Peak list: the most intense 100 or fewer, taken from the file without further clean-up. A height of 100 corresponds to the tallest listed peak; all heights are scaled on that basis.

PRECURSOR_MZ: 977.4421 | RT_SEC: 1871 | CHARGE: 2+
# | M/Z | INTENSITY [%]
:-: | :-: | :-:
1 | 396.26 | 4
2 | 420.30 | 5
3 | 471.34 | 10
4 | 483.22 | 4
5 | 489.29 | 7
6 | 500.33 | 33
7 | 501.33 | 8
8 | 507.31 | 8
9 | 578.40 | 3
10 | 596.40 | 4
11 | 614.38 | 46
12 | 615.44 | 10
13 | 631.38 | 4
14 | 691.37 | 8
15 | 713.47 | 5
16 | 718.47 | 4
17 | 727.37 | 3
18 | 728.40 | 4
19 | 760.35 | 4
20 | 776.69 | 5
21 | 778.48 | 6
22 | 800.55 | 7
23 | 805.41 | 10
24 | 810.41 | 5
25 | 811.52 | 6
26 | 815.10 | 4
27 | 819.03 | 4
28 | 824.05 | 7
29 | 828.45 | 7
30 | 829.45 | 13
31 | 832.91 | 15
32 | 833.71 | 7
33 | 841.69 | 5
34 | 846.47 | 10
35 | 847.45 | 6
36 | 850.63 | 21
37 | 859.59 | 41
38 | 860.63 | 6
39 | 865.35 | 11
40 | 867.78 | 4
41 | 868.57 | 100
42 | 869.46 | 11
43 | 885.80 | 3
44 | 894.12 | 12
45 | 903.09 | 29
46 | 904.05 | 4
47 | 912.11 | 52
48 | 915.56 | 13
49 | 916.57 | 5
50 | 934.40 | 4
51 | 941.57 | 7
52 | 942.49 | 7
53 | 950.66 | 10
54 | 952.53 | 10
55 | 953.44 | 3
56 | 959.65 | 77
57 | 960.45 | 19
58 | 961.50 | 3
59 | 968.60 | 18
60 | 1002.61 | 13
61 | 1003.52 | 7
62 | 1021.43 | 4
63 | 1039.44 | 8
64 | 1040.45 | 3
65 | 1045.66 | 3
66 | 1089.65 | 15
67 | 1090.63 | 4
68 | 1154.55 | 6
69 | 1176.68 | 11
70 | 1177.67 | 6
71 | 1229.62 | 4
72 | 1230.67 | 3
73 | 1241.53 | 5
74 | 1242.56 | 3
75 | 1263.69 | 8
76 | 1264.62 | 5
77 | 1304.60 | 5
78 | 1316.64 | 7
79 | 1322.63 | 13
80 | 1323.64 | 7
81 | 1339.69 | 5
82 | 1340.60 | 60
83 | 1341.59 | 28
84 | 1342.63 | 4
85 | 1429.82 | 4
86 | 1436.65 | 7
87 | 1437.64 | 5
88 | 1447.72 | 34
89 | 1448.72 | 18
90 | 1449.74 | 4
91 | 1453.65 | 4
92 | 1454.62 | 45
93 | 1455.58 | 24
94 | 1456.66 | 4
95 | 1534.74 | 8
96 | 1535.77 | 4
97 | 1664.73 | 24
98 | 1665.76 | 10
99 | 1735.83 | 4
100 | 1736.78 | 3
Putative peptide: TSSGSSPSSSSSN(deam)SVNPIASL (0.99)
Elemental formula: C77H128N22O37
Error: -5.8 ppm
Bonds covered: 13 of 20
Protein match: CUGBP Elav-like family member 1 (CELF1, Q92879)
Position in protein: 295-315
Species: Homo sapiens
Measured neutral mass: 1952.870 Da
Order not fixed by the main ion series: T1-S5, P7-S8, P17-I18, S20-L21
What each peak is: b5 (420.30); b6-18 (489.29); y5 (500.33); y5 M+1 (501.33); b6 (507.31); y6-18 (596.40); y6 (614.38); y6 M+1 (615.44); b8 (691.37); y7 (713.47); b9-18 (760.35); b9 (778.48); y8 (800.55); b10 (865.35); y9 (915.56); y9 M+1 (916.57); b11-18 (934.40); b11 (952.53); b11 M+1 (953.44); precursor-18^2 (968.60); y10 (1002.61); y10 M+1 (1003.52); b12-18 (1021.43); b12 (1039.44); b12 M+1 (1040.45); y11 (1089.65); y11 M+1 (1090.63); b13 (1154.55); y12 (1176.68); y12 M+1 (1177.67); b14 (1241.53); b14 M+1 (1242.56); y13 (1263.69); y13 M+1 (1264.62); b15-18 (1322.63); b15 (1340.60); b15 M+1 (1341.59); b16-18 (1436.65); y15 (1447.72); y15 M+1 (1448.72); b16 (1454.62); b16 M+1 (1455.58); y16 (1534.74); y16 M+1 (1535.77); b18 (1664.73); b18 M+1 (1665.76); b19 (1735.83); b19 M+1 (1736.78)

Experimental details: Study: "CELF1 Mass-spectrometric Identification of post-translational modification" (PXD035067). The sample comes from Homo sapiens. Sample details: strain: MCF-10A; material: cells, GFP-CELF1 immunoprecipitate gel band; genotype: overexpression of GFP-tagged wild-type CELF1; extract: chymotrypsin digest. Protein digestion was performed with chymotrypsin. Fragment spectra were generated by CID and measured on Orbitrap Fusion Lumos. Expect fragment mass errors of up to 0.5 m/z.